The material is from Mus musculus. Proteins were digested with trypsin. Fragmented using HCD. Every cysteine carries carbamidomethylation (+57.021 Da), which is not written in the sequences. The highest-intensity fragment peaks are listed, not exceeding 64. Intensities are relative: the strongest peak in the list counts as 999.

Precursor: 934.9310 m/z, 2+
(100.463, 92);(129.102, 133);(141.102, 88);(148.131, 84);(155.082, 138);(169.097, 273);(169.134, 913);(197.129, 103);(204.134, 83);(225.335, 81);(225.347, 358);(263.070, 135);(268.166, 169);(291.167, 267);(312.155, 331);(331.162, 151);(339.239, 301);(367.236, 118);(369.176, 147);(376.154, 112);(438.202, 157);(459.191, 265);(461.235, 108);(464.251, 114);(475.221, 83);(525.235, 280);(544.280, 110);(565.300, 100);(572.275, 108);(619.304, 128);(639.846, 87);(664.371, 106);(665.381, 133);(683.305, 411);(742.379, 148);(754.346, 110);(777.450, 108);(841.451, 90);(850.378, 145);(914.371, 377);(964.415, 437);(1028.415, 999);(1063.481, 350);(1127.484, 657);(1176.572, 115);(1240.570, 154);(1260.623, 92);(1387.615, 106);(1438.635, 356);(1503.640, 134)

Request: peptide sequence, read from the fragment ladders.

A neutral mass of 1867.847 Da follows from the precursor at m/z 934.9310 with charge 2+.

y series | from C-terminus | start H2O + H+ (19.018):
y2 204.134: +185.116 = a gap that could be G + K
y3 291.167: +87.033 = S
y4 438.202: +147.035 = M(+15.99)
y5 525.235: +87.033 = S
y7 683.305: +158.070 = a gap that could be A + S, or G + T
y8 754.346: +71.041 = A
y9 914.371: +160.025 = C(+57.02)
y10 1028.415: +114.044 = N
y11 1127.484: +99.069 = V
y12 1240.570: +113.086 = L/I
y13 1387.615: +147.045 = M(+15.99)
Interval from the last y ion to the full peptide (MH+): 481.24 = a gap, not read here

For the b series, read from the N-terminus and start from a proton (1.007):
b 268.166: +267.159 = a gap, not read here
b 367.236: +99.070 = V
b 742.379: +375.143 = a gap, not read here
b 841.451: +99.072 = V

Across the two ladders, b 367.236 to the complement of y 1387.615: 115.01 = D

From these steps alone: [gap 267.159]VDM[+15.9949]LVNCA[gap 158.070]SM[+15.9949]S[gap 185.116]. L stands for leucine or isoleucine, which have the same mass.

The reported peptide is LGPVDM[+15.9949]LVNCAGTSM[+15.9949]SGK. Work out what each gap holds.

LGP accounts for the 267.159 gap (calc. 267.158).
GT accounts for the 158.070 gap (calc. 158.069).
GK accounts for the 185.116 gap (calc. 185.116).
Total: 1867.848 Da calculated, 1867.847 Da from the precursor.

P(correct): 0.99
Fragment ions: 1028.415 (y10), 1127.484 (y11), 964.415 (y10-CH4SO), 683.305 (y7), 914.371 (y9), 1438.635 (y14-CH4SO), 1063.481 (y11-CH4SO), 312.155 (internal PVD), 339.239 (a4), 525.235 (y5), 291.167 (y3), 459.191 (internal PVDM[+15.9949]), 268.166 (b3), 438.202 (y4), 1240.570 (y12), 742.379 (b7), 369.176 (internal GPVD), 850.378 (y9-CH4SO), 129.102 (y1-H2O), 619.304 (y7-CH4SO), 367.236 (b4), 1176.572 (y12-CH4SO), 464.251 (b5-H2O), 376.154 (internal DM[+15.9949]L), 754.346 (y8), 777.450 (b8-CH4SO), 461.235 (y5-CH4SO), 572.275 (internal PVDM[+15.9949]L), 1387.615 (y13), 565.300 (b6-CH4SO), 841.451 (b8), 204.134 (y2), 475.221 (internal VDM[+15.9949]L)